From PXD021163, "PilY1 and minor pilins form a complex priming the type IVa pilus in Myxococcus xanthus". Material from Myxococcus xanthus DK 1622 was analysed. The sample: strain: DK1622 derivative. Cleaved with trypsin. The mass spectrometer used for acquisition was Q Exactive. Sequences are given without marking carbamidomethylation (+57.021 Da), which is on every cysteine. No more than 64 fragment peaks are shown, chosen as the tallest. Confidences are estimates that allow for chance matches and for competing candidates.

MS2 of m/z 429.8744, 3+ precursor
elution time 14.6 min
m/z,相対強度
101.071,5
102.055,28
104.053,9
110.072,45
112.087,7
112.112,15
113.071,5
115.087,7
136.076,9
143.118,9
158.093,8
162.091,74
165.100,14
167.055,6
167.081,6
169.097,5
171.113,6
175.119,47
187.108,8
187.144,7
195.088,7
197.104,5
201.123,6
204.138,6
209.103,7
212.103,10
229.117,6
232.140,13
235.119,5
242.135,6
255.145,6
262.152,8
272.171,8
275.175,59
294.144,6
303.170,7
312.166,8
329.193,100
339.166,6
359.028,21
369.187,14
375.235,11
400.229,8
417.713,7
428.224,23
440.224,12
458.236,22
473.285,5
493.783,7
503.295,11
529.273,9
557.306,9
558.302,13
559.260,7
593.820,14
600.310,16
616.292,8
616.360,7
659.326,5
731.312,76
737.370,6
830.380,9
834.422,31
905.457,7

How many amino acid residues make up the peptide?
Length: 12 residues.

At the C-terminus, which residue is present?
Arginine (R).

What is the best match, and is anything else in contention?
GRVDMGDVEPGR
Posterior probability: 99%
Close rivals: -

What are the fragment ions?
  329.193 y_3
  731.312 b_7
  175.119 y_1
  102.055 immonium E
  428.224 b_4
  458.236 y_4
  165.100 y_3++
  232.140 y_2
  440.224 y_4-H2O
  557.306 y_5
  830.380 b_8
  104.053 immonium M
  400.229 a_4
  158.093 y_1-NH3
  312.166 y_3-NH3
  616.292 b_6
  559.260 b_5
  112.087 immonium R-NH3
  197.104 b_2-NH3